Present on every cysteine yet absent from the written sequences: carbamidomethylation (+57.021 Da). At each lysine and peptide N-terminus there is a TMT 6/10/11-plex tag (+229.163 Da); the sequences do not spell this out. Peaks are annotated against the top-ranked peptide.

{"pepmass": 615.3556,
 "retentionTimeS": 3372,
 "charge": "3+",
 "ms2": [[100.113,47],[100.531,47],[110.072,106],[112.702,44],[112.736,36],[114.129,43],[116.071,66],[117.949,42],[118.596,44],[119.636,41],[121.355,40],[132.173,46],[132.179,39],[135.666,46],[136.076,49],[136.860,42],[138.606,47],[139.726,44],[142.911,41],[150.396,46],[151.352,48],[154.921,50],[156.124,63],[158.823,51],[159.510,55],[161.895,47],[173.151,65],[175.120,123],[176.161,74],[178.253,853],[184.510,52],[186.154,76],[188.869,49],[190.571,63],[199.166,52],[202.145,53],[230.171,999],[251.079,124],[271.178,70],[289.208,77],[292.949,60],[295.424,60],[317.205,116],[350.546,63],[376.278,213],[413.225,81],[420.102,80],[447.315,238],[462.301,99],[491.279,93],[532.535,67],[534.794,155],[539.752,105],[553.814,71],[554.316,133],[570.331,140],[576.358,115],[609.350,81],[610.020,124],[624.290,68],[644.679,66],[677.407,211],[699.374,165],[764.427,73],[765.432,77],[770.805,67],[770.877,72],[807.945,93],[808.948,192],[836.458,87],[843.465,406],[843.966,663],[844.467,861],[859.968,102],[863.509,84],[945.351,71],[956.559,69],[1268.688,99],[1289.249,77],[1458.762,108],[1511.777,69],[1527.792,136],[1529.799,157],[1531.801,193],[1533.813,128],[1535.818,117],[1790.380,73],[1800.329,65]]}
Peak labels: 376.28: y1 +K, 447.32: y2 +A, 576.36: y3 +E, 677.41: y4 +T, 863.51: y6 +SV, 764.43: y10++, 317.21: b1 +S, 624.29: b4 +GM(diox)S, 491.28: b5++ +K, 534.79: b6++ +S, 1268.69: b8 +VT, 699.37: b9++ +E, 289.21: a1, 609.35: prec-H2O+++, 230.17: cleaved tag
Best match: SGM(diox)SKSVTEAK
Probability: 90%
Precursor mass error: +6.5 ppm | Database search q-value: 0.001 | Protein match: Pyruvate:ferredoxin oxidoreductase (Dhaf_0054, B8FY18) | Residues: 1082-1092 | Protein's organism: Desulfitobacterium hafniense | Precursor neutral mass: 1843.045 Da | Residues the ladder does not order: G2-S4

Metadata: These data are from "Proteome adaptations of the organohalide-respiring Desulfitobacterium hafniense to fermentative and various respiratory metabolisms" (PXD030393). Source species: Desulfitobacterium hafniense DCB-2. Recorded for this sample: strain: DCB-2; material: cells; extract: OFF-Gel peptide fraction; fraction: 11. The proteins had been digested by trypsin. Spectra were acquired by HCD fragmentation; the instrument was Orbitrap Fusion Lumos.